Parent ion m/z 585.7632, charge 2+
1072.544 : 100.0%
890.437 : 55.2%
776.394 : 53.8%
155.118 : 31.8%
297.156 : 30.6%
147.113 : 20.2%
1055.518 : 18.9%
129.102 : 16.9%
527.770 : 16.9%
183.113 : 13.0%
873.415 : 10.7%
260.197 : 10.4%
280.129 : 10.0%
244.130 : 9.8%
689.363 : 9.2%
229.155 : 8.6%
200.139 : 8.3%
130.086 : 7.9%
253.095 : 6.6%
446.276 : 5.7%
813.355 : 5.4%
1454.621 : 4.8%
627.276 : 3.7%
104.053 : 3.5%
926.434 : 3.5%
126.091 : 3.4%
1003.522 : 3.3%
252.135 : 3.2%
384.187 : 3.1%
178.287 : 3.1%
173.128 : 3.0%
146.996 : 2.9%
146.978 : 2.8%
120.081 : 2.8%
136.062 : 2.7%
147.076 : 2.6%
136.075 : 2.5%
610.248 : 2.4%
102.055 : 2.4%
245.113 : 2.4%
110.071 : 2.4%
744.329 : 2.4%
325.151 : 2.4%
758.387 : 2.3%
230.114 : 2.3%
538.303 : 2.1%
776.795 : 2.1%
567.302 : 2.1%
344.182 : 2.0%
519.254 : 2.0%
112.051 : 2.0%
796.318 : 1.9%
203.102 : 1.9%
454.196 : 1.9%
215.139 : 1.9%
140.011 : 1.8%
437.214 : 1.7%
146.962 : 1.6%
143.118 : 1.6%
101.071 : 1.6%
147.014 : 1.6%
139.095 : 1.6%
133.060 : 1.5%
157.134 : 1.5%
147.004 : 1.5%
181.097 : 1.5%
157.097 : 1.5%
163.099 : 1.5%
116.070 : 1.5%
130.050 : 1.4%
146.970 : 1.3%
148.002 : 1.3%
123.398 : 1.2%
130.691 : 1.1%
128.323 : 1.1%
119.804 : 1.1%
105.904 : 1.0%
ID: S(ph)LNSNEWIK
How sure: 99%
Modified residues: phosphorylation on S1 | Mass error: +0.0 ppm | Share of listed intensity explained: 47% | Backbone bonds with an ion: 7 of 8 | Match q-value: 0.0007 | Stretches of unproven order: N5-E6
Peak labels: 890.44: y7, 776.39: y6, 297.16: b3-H3PO4, 147.11: y1, 129.10: y1-H2O, 183.11: b2-H3PO4, 873.42: y7-NH3, 260.20: y2, 689.36: y5, 130.09: y1-NH3, 253.10: a2, 446.28: y3, 813.36: b7-H3PO4, 627.28: b6-H3PO4, 926.43: b8-H3PO4, 1003.52: y8, 384.19: b4-H3PO4, 102.06: Imm-E, 758.39: y6-H2O, 140.01: a1, 437.21: y7-NH3++

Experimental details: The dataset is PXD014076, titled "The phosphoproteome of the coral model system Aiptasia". The sample was prepared from Exaiptasia diaphana. Sample details: material: whole anemones; extract: TiO2 phosphopeptide enrichment after high pH fractionation. enzyme=trypsin. These are deconvoluted peaks, so an ion of higher charge, the precursor included, can appear at its 1+ m/z.